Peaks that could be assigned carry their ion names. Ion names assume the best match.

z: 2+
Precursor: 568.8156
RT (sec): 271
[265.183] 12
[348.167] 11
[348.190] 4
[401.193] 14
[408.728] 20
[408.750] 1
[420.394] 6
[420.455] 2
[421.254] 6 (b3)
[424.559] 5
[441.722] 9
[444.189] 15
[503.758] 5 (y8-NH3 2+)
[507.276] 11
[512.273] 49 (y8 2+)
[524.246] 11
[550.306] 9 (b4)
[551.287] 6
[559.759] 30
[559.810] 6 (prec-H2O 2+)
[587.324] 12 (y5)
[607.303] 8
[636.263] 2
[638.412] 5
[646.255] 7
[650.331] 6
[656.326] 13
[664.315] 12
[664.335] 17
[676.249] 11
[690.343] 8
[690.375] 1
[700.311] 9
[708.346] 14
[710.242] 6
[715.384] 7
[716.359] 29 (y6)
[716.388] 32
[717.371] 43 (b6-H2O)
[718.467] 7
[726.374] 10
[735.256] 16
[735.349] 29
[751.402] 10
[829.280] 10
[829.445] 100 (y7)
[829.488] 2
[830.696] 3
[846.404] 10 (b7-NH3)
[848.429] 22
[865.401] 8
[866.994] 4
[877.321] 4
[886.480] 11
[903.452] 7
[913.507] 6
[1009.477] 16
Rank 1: LH[Carbamidomethyl]LEGQQVR
Conf.: weak, 45%
Observed mass: 1135.617 Da

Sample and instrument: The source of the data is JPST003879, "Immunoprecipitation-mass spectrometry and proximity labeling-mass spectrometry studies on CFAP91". Taxon: Mus musculus. Sample conditions: method: nanoLC-MS/MS, timsTOF Pro. Digestion was done with trypsin.